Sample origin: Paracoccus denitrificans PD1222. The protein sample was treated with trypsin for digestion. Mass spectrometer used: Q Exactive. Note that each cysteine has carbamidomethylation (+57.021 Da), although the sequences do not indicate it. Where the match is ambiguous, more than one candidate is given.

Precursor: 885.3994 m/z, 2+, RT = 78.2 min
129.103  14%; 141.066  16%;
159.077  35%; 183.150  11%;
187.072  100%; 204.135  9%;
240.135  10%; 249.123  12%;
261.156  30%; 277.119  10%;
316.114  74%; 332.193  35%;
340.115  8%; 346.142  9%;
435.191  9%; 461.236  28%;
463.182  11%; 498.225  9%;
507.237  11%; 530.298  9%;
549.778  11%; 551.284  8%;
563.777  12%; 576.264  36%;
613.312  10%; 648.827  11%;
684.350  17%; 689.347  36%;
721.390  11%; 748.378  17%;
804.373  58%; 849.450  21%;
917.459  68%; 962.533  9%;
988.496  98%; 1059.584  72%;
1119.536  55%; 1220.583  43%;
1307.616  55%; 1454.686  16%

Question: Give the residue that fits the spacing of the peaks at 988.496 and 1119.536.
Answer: Difference 131.040, in line with methionine (M) (residue mass 131.040).

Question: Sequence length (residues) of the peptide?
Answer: The peptide is 17 residues long.

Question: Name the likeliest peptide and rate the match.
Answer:
1) GEEFSTMALDIDEAGGK (0.99)

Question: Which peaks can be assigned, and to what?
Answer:
mz,ion
129.103,y1-H2O
159.077,a2
187.072,b2
204.135,y2
249.123,int. EF-CO
261.156,y3
277.119,int. EF
316.114,b3
332.193,y4
435.191,a4
461.236,y5
463.182,b4
576.264,y6
689.347,y7
804.373,y8
917.459,y9
988.496,y10
1119.536,y11
1220.583,y12
1307.616,y13
1454.686,y14

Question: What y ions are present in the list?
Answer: y2, y3, y4, y5, y6, y7, y8, y9, y10, y11, y12, y13 and y14.

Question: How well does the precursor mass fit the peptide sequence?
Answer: The calculated m/z comes out at 885.3985, for an error of +1.0 ppm.

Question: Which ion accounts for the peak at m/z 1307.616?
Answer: The ion y13 gives the peak at m/z 1307.616; it corresponds to the last 13 residues (STMALDIDEAGGK), charge 1+.

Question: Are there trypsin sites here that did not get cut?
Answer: Zero missed sites.